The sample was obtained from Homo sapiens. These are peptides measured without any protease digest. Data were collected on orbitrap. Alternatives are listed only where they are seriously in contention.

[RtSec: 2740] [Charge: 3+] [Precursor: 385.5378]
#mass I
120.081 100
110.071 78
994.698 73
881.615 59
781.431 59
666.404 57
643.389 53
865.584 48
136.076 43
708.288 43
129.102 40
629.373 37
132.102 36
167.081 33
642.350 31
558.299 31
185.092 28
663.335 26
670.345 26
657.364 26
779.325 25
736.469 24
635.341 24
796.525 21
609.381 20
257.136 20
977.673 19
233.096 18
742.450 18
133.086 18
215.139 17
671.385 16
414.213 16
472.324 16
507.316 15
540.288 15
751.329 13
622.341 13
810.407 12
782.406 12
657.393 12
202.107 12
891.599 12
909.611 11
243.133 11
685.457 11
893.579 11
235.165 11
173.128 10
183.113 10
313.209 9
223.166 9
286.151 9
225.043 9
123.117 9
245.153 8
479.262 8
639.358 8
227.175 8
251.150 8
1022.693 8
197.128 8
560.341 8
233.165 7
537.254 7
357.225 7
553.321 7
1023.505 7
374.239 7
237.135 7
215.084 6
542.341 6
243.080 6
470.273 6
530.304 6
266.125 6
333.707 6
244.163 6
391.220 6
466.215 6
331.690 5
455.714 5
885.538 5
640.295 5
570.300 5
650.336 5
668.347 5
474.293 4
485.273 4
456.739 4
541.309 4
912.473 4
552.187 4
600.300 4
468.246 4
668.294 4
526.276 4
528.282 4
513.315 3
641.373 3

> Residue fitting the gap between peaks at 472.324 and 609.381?
Here the gap is 137.057, a match for histidine (H) with its residue mass of 137.059.

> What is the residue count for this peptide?
The peptide is 10 residues long.

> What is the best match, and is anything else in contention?
IEMDGHRALL 99%

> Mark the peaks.
m/z 132.102: y(1)
m/z 472.324: y(4)
m/z 609.381: y(5)
m/z 666.404: y(6)
m/z 333.707: y(6)++
m/z 781.431: y(7)
m/z 391.220: y(7)++
m/z 912.473: y(8)
m/z 456.739: y(8)++
m/z 243.133: b(2)
m/z 455.714: b(8)++
m/z 1023.505: b(9)
m/z 227.175: y(2)-H2O
m/z 215.139: a(2)
m/z 110.071: imm. H

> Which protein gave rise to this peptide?
Plexin-B2 (PLXNB2, O15031), residues 1073 to 1082.

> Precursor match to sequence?
The theoretical value, m/z 385.5377, yields a relative error of +0.2 ppm.